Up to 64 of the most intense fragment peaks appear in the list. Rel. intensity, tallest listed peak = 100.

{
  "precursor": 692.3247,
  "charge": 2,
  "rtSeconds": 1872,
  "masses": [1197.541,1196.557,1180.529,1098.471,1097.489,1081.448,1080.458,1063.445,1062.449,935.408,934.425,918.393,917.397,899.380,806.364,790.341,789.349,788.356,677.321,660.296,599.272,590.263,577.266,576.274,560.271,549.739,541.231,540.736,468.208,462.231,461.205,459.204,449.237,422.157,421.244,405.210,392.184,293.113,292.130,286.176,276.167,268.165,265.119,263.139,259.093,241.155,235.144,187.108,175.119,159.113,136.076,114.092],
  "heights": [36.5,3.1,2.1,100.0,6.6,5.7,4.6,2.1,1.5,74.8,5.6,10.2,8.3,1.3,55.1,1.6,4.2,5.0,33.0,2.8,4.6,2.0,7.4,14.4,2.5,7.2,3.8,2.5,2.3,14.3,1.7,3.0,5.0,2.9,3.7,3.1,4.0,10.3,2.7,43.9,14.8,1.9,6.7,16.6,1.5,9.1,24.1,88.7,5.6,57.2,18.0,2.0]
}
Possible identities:
1) SVVYQ(+0.98)ETNGETR (0.99)
Molecular formula: C57H90N16O24 | Backbone bonds with an ion: 10 of 11 | Protein: Phosphoribosyl pyrophosphate synthase-associated protein 1 (PRPSAP1, Q14558) | Location: 37-48 | Stretches of unproven order: S1-V2
Annotation: 136.076 -> imm. Y, 159.113 -> a2, 175.119 -> y1, 187.108 -> b2, 235.144 -> VY-CO internal, 259.093 -> Q(+0.98)E internal, 263.139 -> VY internal, 265.119 -> YQ(+0.98)-CO internal, 268.165 -> b3-H2O, 276.167 -> y2, 286.176 -> b3, 293.113 -> YQ(+0.98) internal, 392.184 -> VYQ(+0.98) internal, 405.210 -> y3, 421.244 -> a4, 422.157 -> YQ(+0.98)E internal, 449.237 -> b4, 459.204 -> y8-H2O++, 462.231 -> y4, 468.208 -> y8++, 540.736 -> y9-H2O++, 541.231 -> y9-NH3++, 549.739 -> y9++, 560.271 -> b5-H2O, 576.274 -> y5, 590.263 -> y10-H2O++, 599.272 -> y10++, 660.296 -> y6-NH3, 677.321 -> y6, 788.356 -> y7-H2O, 806.364 -> y7, 917.397 -> y8-H2O, 935.408 -> y8, 1080.458 -> y9-H2O, 1081.448 -> y9-NH3, 1098.471 -> y9, 1197.541 -> y10

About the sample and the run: Sample species: Homo sapiens. The proteins were cleaved with trypsin. Fragmentation was carried out by HCD.